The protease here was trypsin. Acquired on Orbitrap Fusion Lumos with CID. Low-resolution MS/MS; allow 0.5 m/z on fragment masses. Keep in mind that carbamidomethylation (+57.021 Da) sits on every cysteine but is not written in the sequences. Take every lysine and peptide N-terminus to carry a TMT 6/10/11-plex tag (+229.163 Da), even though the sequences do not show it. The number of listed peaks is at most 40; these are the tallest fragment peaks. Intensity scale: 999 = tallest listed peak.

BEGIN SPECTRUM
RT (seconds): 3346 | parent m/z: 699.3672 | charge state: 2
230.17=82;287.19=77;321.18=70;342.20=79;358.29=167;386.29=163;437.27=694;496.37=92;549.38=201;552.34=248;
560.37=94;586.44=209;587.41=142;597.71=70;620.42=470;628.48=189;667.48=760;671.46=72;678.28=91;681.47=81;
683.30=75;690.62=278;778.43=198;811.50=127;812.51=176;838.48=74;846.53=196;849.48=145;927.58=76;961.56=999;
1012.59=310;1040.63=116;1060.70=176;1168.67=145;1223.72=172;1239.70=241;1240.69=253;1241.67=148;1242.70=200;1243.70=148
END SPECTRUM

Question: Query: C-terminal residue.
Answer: R, arginine.

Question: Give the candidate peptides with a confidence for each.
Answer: GVYAPEDVYR (confidence 99%)

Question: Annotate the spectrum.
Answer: 961.56 = b7, 437.27 = y3, 620.42 = b4, 1012.59 = y8, 690.62 = precursor-H2O++, 552.34 = y4, 549.38 = b3, 778.43 = y6, 846.53 = b6, 1060.70 = b8, 1223.72 = b9, 358.29 = a2, 386.29 = b2, 849.48 = y7, 681.47 = y5, 287.19 = b1, 321.18 = y2-NH3